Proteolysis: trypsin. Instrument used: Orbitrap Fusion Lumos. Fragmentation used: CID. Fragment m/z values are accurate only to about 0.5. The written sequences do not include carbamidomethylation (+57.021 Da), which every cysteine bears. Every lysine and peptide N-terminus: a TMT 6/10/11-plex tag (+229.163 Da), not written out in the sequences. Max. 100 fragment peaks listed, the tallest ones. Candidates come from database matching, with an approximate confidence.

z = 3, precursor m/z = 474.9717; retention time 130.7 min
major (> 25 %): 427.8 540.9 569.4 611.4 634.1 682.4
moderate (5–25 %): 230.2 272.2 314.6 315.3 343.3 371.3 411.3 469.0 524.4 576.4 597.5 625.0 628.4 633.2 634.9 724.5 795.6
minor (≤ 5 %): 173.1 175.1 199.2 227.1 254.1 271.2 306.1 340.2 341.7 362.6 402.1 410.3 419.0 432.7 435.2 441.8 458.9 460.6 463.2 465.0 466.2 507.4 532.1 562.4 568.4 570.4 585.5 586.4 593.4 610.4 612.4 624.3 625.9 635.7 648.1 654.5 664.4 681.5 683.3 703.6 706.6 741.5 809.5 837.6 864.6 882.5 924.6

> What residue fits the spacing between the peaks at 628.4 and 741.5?
Measured gap 113.1 versus residue mass 113.1: a match to leucine or isoleucine (L/I).

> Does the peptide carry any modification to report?
No reportable modification.

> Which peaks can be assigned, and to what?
{"175.1": "y1", "272.2": "y2", "271.2": "y4^2", "628.4": "y5", "314.6": "y5^2", "741.5": "y6", "371.3": "y6^2", "427.8": "y7^2", "540.9": "y9^2", "343.3": "b1", "569.4": "b3", "682.4": "b4", "795.6": "b5", "882.5": "b6", "441.8": "b6^2", "576.4": "b8^2", "625.0": "b9^2", "411.3": "y3-NH3", "524.4": "y4-NH3", "611.4": "y5-NH3", "864.6": "b6-H2O", "315.3": "a1", "469.0": "p-H2O^3", "570.4": "b3 iso1", "612.4": "y5-NH3 iso1", "683.3": "b4 iso1"}

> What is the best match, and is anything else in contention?
IPELLSLRPR
Confidence in the match: 90%
Other candidates: LLLERPSPIR, 5%

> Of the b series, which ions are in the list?
b1, b3, b4, b5, b6, b8 and b9.